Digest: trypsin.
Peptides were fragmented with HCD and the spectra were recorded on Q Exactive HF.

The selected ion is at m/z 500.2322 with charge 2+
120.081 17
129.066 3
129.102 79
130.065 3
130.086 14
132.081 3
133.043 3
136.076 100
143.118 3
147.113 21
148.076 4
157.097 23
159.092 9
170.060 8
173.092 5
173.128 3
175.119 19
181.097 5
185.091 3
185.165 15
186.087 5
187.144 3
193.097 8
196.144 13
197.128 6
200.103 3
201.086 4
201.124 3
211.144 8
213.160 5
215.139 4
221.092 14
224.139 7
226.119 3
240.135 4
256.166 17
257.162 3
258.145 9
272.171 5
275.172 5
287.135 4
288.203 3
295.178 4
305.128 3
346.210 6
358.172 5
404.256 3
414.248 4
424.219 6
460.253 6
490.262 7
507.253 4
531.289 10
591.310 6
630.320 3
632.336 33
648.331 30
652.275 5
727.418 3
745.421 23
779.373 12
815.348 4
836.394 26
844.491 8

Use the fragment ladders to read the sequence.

The 2+ precursor at m/z 500.2322 corresponds to a neutral mass of 998.450 Da.

y-ion series, C-terminus onward, starting at 19.018 (water plus a proton):
y1 175.119: +156.101 = R
y 490.262: +315.143 = an open gap
y 591.310: +101.048 = T
y 648.331: +57.021 = G
y 779.373: +131.042 = M
y 836.394: +57.021 = G
MH+ minus the last y ion: 163.06 = Y

Result: YGMGT<315.143>R, incomplete where a mass is shown.

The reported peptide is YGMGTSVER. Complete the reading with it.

SVE accounts for the 315.143 gap (calc. 315.143).
Its calculated mass is 998.449 Da, and the precursor gives 998.450.

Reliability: very strong
Peak annotations: immonium Y at 136.076 | y1 at 175.119 | a2 at 193.097 | b2 at 221.092 | y2-17 at 287.135 | y4 at 490.262 | y5 at 591.310 | y6-18 at 630.320 | y6 at 648.331 | y7 at 779.373 | y8 at 836.394